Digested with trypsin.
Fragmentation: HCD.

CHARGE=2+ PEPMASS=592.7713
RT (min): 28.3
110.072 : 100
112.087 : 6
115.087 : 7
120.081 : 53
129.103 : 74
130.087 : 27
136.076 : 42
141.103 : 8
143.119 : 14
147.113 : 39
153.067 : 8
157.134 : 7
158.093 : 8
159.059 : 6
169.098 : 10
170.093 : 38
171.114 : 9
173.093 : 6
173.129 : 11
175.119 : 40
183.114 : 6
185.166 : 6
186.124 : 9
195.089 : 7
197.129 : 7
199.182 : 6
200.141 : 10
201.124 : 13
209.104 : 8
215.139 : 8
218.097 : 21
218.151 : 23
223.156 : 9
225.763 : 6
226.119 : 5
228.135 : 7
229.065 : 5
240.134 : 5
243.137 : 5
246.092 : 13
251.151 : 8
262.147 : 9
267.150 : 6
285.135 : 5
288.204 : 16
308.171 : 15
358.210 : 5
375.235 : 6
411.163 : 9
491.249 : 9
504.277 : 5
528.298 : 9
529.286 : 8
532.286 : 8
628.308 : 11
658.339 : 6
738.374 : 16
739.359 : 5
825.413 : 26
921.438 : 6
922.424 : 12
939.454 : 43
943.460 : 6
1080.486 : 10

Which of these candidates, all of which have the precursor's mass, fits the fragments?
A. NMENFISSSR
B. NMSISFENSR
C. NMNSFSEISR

Option: C; peptide: NMNSFSEISR.

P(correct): 0.99
Peak identities: immonium F (120.081) | y8 (939.454) | y1 (175.119) | y7 (825.413) | a2 (218.097) | y6 (738.374) | b2 (246.092) | y8-NH3 (922.424) | y2 (262.147) | y1-NH3 (158.093) | y3 (375.235) | immonium R-NH3 (112.087) | y8-H2O (921.438) | y4 (504.277) | y3-NH3 (358.210) | b2-NH3 (229.065)